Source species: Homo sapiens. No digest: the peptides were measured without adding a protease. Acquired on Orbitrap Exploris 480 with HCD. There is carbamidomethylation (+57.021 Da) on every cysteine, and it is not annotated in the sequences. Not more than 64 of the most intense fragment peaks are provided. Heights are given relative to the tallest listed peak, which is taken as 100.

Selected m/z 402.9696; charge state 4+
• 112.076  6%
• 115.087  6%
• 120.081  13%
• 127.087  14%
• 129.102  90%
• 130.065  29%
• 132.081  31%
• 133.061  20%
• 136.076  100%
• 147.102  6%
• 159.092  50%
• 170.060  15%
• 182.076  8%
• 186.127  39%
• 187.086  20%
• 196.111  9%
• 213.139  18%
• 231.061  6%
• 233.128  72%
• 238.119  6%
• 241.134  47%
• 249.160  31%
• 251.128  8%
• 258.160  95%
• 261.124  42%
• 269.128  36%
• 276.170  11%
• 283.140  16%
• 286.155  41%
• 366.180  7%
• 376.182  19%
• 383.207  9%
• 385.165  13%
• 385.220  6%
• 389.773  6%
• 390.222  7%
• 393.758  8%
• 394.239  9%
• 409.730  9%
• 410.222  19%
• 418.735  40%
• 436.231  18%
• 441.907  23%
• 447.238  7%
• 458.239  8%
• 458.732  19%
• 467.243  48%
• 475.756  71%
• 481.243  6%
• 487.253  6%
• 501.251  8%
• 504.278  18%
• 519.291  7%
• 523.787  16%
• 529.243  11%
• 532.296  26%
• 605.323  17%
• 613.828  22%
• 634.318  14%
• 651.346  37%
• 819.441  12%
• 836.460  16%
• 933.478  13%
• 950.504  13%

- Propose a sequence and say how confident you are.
  1. WVPYINGKFKKDN (confidence 99%)

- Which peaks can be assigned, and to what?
  m/z 120.081: F immonium
m/z 133.061: y_1+
m/z 136.076: Y immonium
m/z 159.092: W immonium
m/z 231.061: y_2-NH3+
m/z 233.128: internal-PY-CO
m/z 258.160: a_2+
m/z 261.124: internal-PY
m/z 276.170: internal-KF
m/z 286.155: b_2+
m/z 376.182: y_3+
m/z 383.207: b_3+
m/z 390.222: y_6++
m/z 409.730: y_7-H2O++
m/z 410.222: y_7-NH3++
m/z 418.735: y_7++
m/z 441.907: y_11+++
m/z 447.238: internal-NGKF
m/z 467.243: y_8-NH3++
m/z 475.756: y_8++
m/z 487.253: y_4-NH3+
m/z 504.278: y_4+
m/z 519.291: internal-FKKD
m/z 523.787: y_9-NH3++
m/z 532.296: y_9++
m/z 613.828: y_10++
m/z 634.318: y_5-NH3+
m/z 651.346: y_5+
m/z 819.441: y_7-NH3+
m/z 836.460: y_7+
m/z 933.478: y_8-NH3+
m/z 950.504: y_8+